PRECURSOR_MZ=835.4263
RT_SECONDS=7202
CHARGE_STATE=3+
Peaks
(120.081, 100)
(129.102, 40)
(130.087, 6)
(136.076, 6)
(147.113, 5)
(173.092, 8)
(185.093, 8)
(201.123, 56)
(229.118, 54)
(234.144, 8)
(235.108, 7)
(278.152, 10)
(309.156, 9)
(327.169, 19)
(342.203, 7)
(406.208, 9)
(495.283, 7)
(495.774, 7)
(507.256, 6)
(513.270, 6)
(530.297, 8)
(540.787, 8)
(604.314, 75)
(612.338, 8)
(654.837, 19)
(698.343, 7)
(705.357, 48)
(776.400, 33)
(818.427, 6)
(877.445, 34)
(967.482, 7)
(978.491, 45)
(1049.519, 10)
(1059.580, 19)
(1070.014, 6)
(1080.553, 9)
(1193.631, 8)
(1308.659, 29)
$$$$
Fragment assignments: 147.113 = y1 +K, 278.152 = y2 +M, 406.208 = y3 +Q, 507.256 = y4 +T, 604.314 = y5 +P, 705.357 = y6 +T, 776.400 = y7 +A, 877.445 = y8 +T, 978.491 = y9 +T, 1049.519 = y10 +A, 229.118 = b2 +DL, 342.203 = b3 +L, 513.270 = b5 +NG, 612.338 = b6 +V, 1080.553 = b10, 540.787 = b10²⁺, 1193.631 = b11 +I, 1308.659 = b12 +D, 654.837 = b12²⁺, 129.102 = y1-H2O, 130.087 = y1-NH3, 201.123 = a2, 173.092 = AT internal, 309.156 = PTQ-H2O internal, 327.169 = PTQ internal, 120.081 = immonium F
Peptide candidates:
1. DLLNGVKPQDIDFATTATPTQMK - 99%
Chemical formula: C109H178N28O37S
Monoisotopic mass: 2503.2628 Da
Precursor mass error: -2.3 ppm
Intensity explained: 87%
Bonds covered: 17 of 22
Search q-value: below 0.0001

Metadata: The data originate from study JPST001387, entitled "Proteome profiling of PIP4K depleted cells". Organism of origin: Homo sapiens. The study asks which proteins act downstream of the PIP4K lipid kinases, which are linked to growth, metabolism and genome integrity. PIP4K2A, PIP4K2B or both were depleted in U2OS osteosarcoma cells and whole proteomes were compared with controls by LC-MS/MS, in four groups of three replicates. Sample conditions: strain: U2OS; material: cells. Enzyme used for proteolysis: trypsin. The instrument in this experiment was Q Exactive.